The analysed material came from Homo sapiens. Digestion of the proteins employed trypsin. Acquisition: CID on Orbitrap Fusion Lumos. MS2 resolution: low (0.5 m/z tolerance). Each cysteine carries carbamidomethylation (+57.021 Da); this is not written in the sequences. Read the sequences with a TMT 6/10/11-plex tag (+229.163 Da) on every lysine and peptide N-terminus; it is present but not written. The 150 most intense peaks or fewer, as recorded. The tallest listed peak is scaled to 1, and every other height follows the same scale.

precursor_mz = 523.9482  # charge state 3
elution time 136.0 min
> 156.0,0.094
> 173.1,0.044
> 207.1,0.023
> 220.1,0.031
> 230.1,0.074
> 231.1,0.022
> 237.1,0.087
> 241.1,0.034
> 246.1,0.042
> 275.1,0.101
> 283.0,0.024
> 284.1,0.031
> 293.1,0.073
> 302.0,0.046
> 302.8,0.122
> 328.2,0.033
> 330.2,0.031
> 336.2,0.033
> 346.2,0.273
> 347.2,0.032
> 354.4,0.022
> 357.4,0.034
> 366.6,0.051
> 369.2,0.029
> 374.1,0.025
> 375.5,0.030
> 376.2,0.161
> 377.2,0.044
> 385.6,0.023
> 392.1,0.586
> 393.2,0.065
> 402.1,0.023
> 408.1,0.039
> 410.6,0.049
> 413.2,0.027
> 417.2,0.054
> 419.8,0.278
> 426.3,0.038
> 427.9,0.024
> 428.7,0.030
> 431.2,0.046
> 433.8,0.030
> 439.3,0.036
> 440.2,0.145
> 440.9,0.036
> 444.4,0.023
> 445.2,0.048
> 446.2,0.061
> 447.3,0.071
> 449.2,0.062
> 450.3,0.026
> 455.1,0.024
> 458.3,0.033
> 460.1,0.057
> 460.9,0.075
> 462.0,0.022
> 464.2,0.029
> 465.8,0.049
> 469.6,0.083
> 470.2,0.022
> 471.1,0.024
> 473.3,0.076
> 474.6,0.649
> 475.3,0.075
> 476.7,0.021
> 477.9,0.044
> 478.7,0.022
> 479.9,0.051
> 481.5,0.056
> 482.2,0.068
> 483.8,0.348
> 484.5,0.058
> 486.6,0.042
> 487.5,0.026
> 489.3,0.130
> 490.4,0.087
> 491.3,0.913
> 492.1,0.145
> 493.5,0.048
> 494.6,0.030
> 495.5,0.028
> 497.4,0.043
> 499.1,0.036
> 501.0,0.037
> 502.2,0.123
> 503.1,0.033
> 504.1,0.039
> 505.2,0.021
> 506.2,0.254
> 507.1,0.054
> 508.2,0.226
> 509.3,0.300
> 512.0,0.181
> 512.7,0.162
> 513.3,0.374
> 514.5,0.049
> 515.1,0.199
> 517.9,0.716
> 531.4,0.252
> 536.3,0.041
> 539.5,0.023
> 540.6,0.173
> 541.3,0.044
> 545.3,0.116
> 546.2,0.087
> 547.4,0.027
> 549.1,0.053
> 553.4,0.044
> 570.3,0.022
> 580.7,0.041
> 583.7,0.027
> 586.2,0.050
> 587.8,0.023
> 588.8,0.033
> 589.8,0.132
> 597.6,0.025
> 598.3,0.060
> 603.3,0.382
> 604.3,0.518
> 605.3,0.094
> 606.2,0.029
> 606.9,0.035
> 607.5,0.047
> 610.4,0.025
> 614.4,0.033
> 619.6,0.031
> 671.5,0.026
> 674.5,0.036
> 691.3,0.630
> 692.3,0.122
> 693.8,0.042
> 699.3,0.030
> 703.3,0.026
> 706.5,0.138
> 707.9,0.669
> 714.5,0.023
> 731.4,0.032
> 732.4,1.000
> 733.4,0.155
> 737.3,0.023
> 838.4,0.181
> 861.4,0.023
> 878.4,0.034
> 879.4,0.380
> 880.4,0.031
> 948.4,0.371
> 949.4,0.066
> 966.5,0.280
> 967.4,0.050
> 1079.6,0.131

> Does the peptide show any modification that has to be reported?
Nope.

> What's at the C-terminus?
That is histidine (H).

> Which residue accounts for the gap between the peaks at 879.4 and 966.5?
The interval measures 87.1 and matches serine (S), residue mass 87.0.

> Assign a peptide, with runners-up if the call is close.
#1 MLEEFSLVVHH, 99%

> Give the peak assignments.
y1 at 156.0 | y2-18 at 275.1 | y2 at 293.1 | y5^2 at 302.8 | y6^2 at 346.2 | y3 at 392.1 | y3 M+1 at 393.2 | y7^2 at 419.8 | b5^2 at 440.2 | b6-18^2 at 474.6 | b6^2 at 483.8 | y4 at 491.3 | y4 M+1 at 492.1 | precursor-18^3 at 517.9 | b7-18^2 at 531.4 | b7^2 at 540.6 | b8^2 at 589.8 | b3 at 603.3 | y5 at 604.3 | y6 at 691.3 | y6 M+1 at 692.3 | b10^2 at 707.9 | b4 at 732.4 | b4 M+1 at 733.4 | y7 at 838.4 | b5 at 879.4 | b5 M+1 at 880.4 | b6-18 at 948.4 | b6-18 M+1 at 949.4 | b6 at 966.5 | b7 at 1079.6

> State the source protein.
Outer kinetochore KNL1 complex subunit KNL1 (KNL1, Q8NG31), residues 2225 to 2235.

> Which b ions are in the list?
b3, b4, b5, b6, b7, b8 and b10.

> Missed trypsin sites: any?
No missed cleavages.